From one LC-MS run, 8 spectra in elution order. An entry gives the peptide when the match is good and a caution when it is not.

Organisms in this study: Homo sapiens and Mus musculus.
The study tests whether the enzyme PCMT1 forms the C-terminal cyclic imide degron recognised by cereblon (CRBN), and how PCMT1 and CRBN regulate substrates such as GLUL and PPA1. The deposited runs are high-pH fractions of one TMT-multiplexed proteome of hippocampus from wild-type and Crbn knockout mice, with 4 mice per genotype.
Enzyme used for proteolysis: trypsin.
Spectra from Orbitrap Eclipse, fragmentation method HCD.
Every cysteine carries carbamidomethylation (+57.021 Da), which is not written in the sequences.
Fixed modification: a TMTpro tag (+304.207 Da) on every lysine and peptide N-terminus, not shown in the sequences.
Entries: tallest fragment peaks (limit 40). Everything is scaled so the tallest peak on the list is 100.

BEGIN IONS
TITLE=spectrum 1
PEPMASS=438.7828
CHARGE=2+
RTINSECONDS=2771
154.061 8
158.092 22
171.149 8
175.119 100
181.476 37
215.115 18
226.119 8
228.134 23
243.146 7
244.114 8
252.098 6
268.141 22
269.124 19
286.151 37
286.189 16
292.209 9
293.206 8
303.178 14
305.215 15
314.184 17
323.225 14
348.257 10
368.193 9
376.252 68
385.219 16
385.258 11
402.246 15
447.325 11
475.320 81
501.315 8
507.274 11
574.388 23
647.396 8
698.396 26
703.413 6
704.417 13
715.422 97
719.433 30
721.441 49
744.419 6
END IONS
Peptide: none found

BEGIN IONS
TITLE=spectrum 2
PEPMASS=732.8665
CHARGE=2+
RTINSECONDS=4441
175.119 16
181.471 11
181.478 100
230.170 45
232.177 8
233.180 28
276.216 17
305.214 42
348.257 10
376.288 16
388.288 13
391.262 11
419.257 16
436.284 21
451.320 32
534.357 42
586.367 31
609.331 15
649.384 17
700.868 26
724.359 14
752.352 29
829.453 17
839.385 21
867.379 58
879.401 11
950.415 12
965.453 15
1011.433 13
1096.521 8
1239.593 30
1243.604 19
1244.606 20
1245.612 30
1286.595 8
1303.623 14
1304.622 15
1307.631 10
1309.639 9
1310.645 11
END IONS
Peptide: NMSDDM[+15.9949]K
Match probability: 0.50
Also possible: something else [0.50]
Fragment matches: 305.214 tag ion, 391.262 a1, 419.257 b1, 451.320 y1, 534.357 y2-CH4SO, 609.331 a3, 649.384 y3-CH4SO, 700.868 prec-CH4SO++, 724.359 prec-NH3++, 752.352 b4, 839.385 a5, 867.379 b5, 950.415 b6-CH4SO

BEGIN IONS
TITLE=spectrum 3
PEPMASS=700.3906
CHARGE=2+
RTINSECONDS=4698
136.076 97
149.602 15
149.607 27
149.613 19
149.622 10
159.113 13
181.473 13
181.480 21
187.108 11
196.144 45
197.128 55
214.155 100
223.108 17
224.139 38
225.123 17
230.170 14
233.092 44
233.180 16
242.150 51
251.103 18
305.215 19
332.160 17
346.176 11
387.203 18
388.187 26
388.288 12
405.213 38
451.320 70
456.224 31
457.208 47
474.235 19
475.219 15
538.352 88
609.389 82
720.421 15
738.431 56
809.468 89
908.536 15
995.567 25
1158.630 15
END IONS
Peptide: no peptide assigned

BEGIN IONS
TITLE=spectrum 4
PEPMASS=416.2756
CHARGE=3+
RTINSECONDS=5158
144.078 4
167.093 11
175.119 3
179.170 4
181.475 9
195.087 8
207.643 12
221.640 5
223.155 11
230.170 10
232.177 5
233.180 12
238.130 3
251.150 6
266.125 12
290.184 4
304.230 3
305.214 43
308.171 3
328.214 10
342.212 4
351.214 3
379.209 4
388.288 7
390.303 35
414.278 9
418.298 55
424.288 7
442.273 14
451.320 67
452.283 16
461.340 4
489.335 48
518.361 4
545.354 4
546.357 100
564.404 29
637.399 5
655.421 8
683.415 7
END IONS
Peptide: unidentified

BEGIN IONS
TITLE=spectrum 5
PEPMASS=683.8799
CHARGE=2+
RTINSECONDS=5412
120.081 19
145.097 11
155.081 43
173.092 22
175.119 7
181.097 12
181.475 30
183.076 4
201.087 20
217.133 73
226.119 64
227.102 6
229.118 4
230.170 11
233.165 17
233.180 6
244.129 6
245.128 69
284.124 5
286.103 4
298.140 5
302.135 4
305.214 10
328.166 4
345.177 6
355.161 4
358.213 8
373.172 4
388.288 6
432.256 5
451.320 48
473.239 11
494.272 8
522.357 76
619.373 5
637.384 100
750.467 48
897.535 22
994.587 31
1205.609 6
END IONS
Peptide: no reliable match

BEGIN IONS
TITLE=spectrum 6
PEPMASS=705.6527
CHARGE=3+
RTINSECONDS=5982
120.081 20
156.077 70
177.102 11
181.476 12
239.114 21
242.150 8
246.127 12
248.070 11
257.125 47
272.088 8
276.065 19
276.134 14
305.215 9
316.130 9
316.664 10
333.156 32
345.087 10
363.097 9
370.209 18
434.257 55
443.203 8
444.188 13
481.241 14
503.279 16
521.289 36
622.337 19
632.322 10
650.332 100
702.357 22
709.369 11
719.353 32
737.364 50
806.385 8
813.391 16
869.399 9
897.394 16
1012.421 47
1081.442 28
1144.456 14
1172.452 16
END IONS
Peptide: unassigned

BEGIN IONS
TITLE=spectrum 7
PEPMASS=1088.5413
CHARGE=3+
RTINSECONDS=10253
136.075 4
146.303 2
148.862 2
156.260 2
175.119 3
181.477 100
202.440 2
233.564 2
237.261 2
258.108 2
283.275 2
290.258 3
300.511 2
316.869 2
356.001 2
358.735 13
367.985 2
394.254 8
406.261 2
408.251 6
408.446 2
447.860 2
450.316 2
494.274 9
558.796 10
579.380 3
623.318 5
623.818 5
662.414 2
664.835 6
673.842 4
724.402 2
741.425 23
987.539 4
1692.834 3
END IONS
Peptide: no peptide assigned

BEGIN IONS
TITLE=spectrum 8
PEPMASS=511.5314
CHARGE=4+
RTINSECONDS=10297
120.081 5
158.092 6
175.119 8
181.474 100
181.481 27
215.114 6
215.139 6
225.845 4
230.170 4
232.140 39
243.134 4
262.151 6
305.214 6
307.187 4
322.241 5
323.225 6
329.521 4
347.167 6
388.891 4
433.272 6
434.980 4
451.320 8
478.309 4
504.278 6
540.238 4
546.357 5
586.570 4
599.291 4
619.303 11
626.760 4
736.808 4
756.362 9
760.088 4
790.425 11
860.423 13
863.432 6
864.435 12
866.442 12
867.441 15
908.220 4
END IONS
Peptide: unknown